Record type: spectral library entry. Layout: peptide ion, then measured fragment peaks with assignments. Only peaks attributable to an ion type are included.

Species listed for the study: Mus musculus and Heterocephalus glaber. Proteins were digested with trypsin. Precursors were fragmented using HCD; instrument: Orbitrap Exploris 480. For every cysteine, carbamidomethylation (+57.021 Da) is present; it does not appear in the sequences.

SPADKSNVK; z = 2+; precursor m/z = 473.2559
129.102	20	y1-H2O
130.086	13	y1-NH3
141.103	6	int(PA-CO)
147.113	21	y1
157.097	40	a2
169.098	6	int(PA)
185.092	25	b2
238.119	8	b3-H2O
244.130	4	int(DK)
246.183	5	y2
256.127	8	b3
284.124	7	int(PAD)
343.195	2	y3-NH3
345.694	3	y6++
360.227	3	y3
371.157	7	b4
381.212	14	y7++
412.220	7	int(PADK)
420.732	8	y8-H2O++
421.228	5	y8-NH3++
429.738	100	y8++
447.257	17	y4
464.250	14	p-H2O++
499.251	3	b5
575.350	22	y5
586.283	4	b6
682.321	3	b7-H2O
683.301	3	b7-NH3
690.379	44	y6
700.333	9	b7
743.405	7	y7-H2O
744.397	6	y7-NH3
761.416	69	y7
771.402	5	a8
781.383	2	b8-H2O
799.394	11	b8
858.469	6	y8
P(correct): 99%

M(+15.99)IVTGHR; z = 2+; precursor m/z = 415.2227
175.119	30	y1
233.131	71	a2
261.127	16	b2
369.201	21	y3
383.222	24	p-CH4SO++
470.247	63	y4
569.318	100	y5
682.395	18	y6
P(correct): 99%